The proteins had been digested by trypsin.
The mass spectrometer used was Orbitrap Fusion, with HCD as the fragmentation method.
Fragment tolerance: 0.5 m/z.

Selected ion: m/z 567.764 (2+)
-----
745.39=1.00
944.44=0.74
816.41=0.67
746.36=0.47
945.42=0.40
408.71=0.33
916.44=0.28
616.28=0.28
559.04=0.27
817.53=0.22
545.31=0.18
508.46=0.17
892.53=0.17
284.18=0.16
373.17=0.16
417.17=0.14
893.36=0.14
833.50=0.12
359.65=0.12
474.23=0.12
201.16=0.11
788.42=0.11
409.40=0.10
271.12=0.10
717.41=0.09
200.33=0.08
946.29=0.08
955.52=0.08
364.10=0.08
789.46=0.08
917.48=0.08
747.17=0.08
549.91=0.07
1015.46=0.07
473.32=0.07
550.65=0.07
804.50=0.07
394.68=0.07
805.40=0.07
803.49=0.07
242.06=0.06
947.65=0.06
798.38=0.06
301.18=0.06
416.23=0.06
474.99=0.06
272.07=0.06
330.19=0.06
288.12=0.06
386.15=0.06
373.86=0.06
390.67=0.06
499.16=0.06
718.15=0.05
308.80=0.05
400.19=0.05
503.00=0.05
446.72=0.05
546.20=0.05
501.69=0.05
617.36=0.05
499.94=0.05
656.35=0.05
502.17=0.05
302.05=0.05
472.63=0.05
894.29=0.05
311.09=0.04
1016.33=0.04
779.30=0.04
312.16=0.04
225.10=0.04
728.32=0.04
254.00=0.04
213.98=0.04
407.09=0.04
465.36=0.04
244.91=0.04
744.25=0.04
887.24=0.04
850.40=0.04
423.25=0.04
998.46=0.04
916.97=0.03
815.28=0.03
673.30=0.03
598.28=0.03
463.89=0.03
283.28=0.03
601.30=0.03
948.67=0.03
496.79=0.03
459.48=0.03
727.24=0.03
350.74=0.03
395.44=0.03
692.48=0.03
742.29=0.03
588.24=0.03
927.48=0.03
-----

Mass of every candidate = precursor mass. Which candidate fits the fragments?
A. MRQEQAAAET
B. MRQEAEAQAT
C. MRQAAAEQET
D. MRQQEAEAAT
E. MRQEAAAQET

B, MRQEAEAQAT. Per candidate, the matched b and y ions number 10 for A, 15 for B, 5 for C, 10 for D and 8 for E.

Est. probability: 0.99
Interpreted peaks:
271.12,b2-17
288.12,b2
301.18,y3-18
373.17,y4-17 or b6(2+)
408.71,b7(2+)
416.23,b3
508.46,b9(2+)
545.31,b4
546.20,b4 M+1
559.04,precursor-18(2+)
598.28,b5-18
616.28,b5
617.36,b5 M+1
717.41,a6
728.32,b6-17
745.39,b6
746.36,b6 M+1
788.42,a7
798.38,b7-18
816.41,b7
817.53,b7 M+1
916.44,a8
927.48,b8-17
944.44,b8
945.42,b8 M+1
998.46,b9-17
1015.46,b9
1016.33,b9 M+1